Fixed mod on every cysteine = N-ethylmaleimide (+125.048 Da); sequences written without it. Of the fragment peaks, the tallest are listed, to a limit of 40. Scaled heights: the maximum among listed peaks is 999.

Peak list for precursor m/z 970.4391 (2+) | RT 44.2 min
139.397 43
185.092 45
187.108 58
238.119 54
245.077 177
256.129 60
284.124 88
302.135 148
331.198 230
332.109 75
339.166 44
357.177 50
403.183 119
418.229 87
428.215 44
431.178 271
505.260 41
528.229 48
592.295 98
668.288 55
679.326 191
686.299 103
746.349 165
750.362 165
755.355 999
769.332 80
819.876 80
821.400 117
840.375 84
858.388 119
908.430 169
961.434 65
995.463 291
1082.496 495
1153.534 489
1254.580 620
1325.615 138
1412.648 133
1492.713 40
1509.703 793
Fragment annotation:
331.198	y3+
418.229	y4+
505.260	y5+
592.295	y6+
679.326	y7+
750.362	y8+
821.400	y9+
908.430	y10+
995.463	y11+
1082.496	y12+
1153.534	y13+
1254.580	y14+
1325.615	y15+
1412.648	y16+
1509.703	y17+
755.355	y17++
819.876	y18++
187.108	b2+
302.135	b3+
431.178	b4+
528.229	b5+
686.299	b7+
858.388	b9+
746.349	y17-H2O++
284.124	b3-H2O+
668.288	b7-H2O+
769.332	b8-H2O+
840.375	b9-H2O+
403.183	a4+
961.434	parent-H2O++
185.092	internal PS
238.119	internal PSA-H2O
245.077	internal DE
256.129	internal PSA
332.109	internal SDE
357.177	internal PSAT
428.215	internal PSATA
Plausible peptides:
  VSDEPSATASSSAASSSSPSK (confidence 0.99)
Elemental formula: C76H126N22O37
Calculated monoisotopic mass: 1938.8654 Da
Matched intensity: 98%
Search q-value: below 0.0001
Source protein: Protein lava lamp (lva, Q8MSS1)
Residues: 2638-2658

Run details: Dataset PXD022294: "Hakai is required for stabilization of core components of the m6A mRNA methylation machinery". Species of origin: Drosophila melanogaster. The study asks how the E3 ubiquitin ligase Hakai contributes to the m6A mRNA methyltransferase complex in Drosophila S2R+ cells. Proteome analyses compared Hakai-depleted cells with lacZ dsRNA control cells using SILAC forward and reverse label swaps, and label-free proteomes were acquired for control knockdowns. Proteins were proteolysed with trypsin. How were the spectra acquired? On Q Exactive Plus, using HCD.